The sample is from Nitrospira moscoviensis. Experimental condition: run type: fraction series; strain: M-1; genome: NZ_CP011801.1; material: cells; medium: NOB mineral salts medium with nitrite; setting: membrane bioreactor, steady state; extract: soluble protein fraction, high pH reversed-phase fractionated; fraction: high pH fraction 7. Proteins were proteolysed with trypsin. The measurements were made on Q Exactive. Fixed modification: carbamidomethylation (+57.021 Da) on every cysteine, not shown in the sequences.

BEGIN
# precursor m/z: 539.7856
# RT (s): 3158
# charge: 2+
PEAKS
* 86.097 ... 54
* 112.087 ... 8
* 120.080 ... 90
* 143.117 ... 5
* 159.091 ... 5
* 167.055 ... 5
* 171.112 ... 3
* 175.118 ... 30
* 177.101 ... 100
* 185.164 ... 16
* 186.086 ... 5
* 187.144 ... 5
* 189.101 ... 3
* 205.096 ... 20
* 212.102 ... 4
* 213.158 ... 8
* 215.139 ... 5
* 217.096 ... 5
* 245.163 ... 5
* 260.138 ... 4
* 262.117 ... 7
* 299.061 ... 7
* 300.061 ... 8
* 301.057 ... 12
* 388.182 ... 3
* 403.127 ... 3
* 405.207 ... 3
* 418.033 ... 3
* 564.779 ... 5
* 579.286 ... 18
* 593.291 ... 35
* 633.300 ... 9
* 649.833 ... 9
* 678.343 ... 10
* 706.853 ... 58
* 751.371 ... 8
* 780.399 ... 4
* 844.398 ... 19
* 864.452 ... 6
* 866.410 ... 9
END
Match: VITWPGSYR (probable, 90%)
Modified residues: none; Chemical formula: C51H75N13O13; Monoisotopic mass: 1077.5607 Da; Mass error: -3.8 ppm; Share of listed intensity explained: 24%; Measured neutral mass: 1077.557 Da; Order taken from the database: V1-I2, T3-W4, P5-Y8
Fragment matches: Imm-L/I at 86.097, Imm-R-NH3 at 112.087, Imm-W at 159.091, y1 at 175.118, a2 at 185.164, b2 at 213.158, y5 at 579.286, y7 at 866.410